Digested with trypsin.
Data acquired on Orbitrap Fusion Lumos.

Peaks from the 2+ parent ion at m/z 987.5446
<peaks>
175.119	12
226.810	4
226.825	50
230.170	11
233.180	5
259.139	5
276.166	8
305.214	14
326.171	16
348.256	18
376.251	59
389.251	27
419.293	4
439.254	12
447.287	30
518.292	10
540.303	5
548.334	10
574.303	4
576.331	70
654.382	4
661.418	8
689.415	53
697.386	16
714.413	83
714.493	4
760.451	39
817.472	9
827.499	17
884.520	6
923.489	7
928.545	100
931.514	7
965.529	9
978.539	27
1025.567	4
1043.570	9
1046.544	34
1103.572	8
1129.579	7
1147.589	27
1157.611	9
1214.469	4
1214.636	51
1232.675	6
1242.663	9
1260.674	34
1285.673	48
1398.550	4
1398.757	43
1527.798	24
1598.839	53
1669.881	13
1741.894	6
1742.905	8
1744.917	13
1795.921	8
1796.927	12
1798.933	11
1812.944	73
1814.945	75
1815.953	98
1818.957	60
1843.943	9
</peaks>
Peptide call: (tmtpro)-AAELAGNDTIPVEITR (prob. 0.99)
PTMs: a TMTpro tag on the N-terminus; Mass error: -0.4 ppm; Bond coverage: 14 of 15; Observed mass: 1973.075 Da; Residues the ladder does not order: P11-V12
Fragment matches:
* 928.545 = y8
* 714.413 = y6
* 576.331 = b3
* 376.251 = b1
* 1598.839 = y15
* 689.415 = b4
* 1214.636 = y11
* 1285.673 = y12
* 1398.757 = y13
* 760.451 = b5
* 1260.674 = b10
* 1046.544 = b8
* 447.287 = b2
* 1147.589 = b9
* 978.539 = parent-H2O++
* 389.251 = y3
* 1527.798 = y14
* 348.256 = a1
* 827.499 = y7
* 697.386 = y6-NH3
* 326.171 = int(PVE)
* 305.214 = cleaved tag
* 175.119 = y1
* 439.254 = int(IPVE)
* 548.334 = a3
* 518.292 = y4
* 817.472 = b6
* 1043.570 = y9
* 1157.611 = y10
* 1242.663 = b10-H2O
* 661.418 = a4
* 276.166 = y2
* 931.514 = b7
* 1129.579 = b9-H2O
* 1232.675 = a10
* 259.139 = y2-NH3
* 540.303 = int(PVEIT)
* 1025.567 = y9-H2O
* 419.293 = a2